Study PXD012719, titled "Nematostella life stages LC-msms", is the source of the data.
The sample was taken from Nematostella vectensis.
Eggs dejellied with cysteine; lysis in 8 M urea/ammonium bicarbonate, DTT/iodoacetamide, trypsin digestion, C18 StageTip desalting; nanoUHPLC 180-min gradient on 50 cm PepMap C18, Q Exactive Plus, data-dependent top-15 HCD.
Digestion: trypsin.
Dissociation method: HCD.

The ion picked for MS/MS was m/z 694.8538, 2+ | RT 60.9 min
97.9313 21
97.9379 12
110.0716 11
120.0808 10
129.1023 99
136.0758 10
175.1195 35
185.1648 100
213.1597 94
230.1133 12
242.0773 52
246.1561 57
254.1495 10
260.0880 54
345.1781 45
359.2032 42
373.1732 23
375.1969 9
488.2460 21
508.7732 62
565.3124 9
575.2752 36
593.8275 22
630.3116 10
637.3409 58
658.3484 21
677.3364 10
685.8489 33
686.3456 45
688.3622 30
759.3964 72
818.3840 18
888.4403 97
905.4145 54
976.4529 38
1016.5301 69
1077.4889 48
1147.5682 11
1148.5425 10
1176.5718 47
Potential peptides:
1. DSGIKEAIAEEAR - 99%
Chemical formula: C57H97N17O23
Theoretical neutral mass: 1387.6943 Da
Error: -0.9 ppm
Share of listed intensity explained: 54%
Cleavages seen: 11 of 12
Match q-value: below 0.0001
Source protein: Band 7 domain-containing protein (NEMVEDRAFT_v1g160746, A7RMZ4)
Precursor neutral mass: 1387.693 Da
Order not shown by the fragments: A9-E10
Ions assigned: y1 (175.1195), y2 (246.1561), y3 (375.1969), y5 (575.2752), y6 (688.3622), y7 (759.3964), y8 (888.4403), y9 (1016.5301), y9²⁺ (508.7732), y10²⁺ (565.3124), y11²⁺ (593.8275), y12²⁺ (637.3409), b3 (260.0880), b4 (373.1732), b6 (630.3116), b3-H2O (242.0773), a4 (345.1781), p-H2O²⁺ (685.8489), p-NH3²⁺ (686.3456)